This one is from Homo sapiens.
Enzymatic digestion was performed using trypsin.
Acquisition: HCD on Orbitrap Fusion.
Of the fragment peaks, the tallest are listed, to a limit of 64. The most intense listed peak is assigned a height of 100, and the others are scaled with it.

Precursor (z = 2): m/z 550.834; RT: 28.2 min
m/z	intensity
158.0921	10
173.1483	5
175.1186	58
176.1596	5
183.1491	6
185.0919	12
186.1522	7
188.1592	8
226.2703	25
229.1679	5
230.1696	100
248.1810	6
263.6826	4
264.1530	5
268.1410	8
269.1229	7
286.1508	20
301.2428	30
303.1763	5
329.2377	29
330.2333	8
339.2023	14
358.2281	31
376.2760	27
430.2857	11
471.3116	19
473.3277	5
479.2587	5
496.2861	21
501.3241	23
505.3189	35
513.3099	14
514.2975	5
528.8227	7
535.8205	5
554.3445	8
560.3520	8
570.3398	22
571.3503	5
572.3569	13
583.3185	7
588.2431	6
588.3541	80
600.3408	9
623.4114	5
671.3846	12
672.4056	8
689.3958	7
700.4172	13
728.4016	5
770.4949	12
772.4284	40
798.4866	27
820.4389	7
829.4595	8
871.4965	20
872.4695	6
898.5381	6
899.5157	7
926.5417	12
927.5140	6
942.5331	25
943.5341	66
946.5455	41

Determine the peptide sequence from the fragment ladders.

The precursor appears at m/z 550.834 with charge 2+; its neutral mass is 1099.653 Da.

The y series is read from the C-terminus and starts from water plus a proton (19.018):
y1 175.1186: +156.1008 = R
y2 303.1763: +128.0577 = Q
y4 513.3099: +210.1336 = possibly L/I + P (order not shown)
y5 600.3408: +87.0309 = S
y6 671.3846: +71.0438 = A
y7 772.4284: +101.0438 = T
From the last y ion to the intact peptide (MH+): 328.23 = V with the terminal +229.16

b series (read from the N-terminus; start 1.007, a proton):
b1 329.2377: +328.2304 = V with the terminal +229.16
b2 430.2857: +101.0480 = T
b3 501.3241: +71.0384 = A
b4 588.3541: +87.0300 = S
b6 798.4866: +210.1325 = possibly L/I + P (order not shown)
b7 926.5417: +128.0551 = Q
Spacing between the final b ion and MH+ minus water: 156.11 = R

The steps fix [+229.1629]-VTAS[gap 210.1325]QR, where a mass stands for residues that they leave open.

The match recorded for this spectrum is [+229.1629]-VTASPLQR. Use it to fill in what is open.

PL accounts for the 210.1325 gap (calc. 210.137).
Peptide mass: 1099.655 Da (calculated).

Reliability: 99%
Assigned peaks:
mz,ion
158.0921,y1-NH3
175.1186,y1
185.0919,internal SP
230.1696,intact tag
286.1508,y2-NH3
301.2428,a1
303.1763,y2
329.2377,b1
339.2023,internal PLQ
430.2857,b2
473.3277,a3
496.2861,y4-NH3
501.3241,b3
513.3099,y4
570.3398,b4-H2O
583.3185,y5-NH3
588.3541,b4
600.3408,y5
671.3846,y6
770.4949,a6
772.4284,y7
798.4866,b6
926.5417,b7